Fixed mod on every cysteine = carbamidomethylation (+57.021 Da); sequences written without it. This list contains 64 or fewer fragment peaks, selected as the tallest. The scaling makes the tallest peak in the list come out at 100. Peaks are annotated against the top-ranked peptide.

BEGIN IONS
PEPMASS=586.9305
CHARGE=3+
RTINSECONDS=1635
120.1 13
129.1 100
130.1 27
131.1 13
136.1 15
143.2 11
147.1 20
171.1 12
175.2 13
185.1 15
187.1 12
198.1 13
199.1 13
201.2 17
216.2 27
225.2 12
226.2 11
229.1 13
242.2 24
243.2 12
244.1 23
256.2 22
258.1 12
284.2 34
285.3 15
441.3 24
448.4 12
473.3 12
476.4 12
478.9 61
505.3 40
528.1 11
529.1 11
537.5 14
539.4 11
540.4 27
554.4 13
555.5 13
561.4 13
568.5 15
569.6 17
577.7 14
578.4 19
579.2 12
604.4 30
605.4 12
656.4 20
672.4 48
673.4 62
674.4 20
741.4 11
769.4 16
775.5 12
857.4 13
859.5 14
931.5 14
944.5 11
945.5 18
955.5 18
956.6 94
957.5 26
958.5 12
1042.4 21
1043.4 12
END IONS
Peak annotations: 147.1 -> y1 | 244.1 -> y2 | 448.4 -> y4 | 505.3 -> y5 | 604.4 -> y6 | 769.4 -> b7 | 1042.4 -> b10 | 578.4 -> b11²⁺ | 129.1 -> y1-H2O | 656.4 -> b6 or b13²⁺ | 605.4 -> y6 isotope | 1043.4 -> b10 isotope
Assignment: GHDECGIESGIVGGM[Oxidation]PK (99%)
PTMs: oxidation on M15 | Formula: C71H115N21O27S2 | Calculated monoisotopic mass: 1757.7713 Da | Mass error: -0.9 ppm | Share of listed intensity explained: 24% | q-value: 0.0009 | Source protein: Peptidase C1A papain C-terminal domain-containing protein (A0A913WWU2) | Position in protein: 316-332 | Measured neutral mass: 1757.770 Da | Stretches of unproven order: G1-I7, E8-G10, G14-M15

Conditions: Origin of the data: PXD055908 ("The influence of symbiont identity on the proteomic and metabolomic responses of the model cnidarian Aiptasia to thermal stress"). In terms of species, the sample is from Exaiptasia diaphana. The sample: material: host tissue fraction (symbionts removed). Protein cleavage by trypsin. Spectra were recorded on Orbitrap Fusion Lumos using HCD fragmentation. Fragment tolerance: 0.5 m/z.